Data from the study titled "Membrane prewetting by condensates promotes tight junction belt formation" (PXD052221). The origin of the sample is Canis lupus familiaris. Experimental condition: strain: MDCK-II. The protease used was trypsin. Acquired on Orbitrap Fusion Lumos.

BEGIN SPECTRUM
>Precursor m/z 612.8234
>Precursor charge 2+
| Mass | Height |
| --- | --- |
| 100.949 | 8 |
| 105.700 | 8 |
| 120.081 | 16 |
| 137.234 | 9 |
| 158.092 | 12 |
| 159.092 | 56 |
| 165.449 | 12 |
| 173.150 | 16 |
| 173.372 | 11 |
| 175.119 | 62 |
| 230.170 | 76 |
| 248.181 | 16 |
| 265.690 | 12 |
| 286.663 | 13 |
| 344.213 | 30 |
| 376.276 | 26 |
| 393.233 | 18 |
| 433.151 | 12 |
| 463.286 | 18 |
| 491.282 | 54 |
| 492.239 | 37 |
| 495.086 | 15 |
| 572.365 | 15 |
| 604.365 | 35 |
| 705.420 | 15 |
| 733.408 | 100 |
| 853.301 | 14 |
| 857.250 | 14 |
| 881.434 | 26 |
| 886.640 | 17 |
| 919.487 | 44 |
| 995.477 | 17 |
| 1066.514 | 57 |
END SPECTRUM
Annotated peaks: 175.119 -> y1; 492.239 -> y3; 881.434 -> y6; 344.213 -> b1; 491.282 -> b2; 604.365 -> b3; 733.408 -> b4; 919.487 -> b5; 158.092 -> y1-NH3; 463.286 -> a2; 120.081 -> imm. F; 159.092 -> imm. W; 230.170 -> intact tag
Top hit: (tmt)-NFIEWMR
Confidence: 99%
Monoisotopic mass: 1223.6324 Da
Precursor mass error: -0.1 ppm
Explained intensity: 64%
Source protein: Protein disulfide-isomerase A5 (PDIA5, A0A8C0TL18)
Taxon: Canis lupus
Order not shown by the fragments: none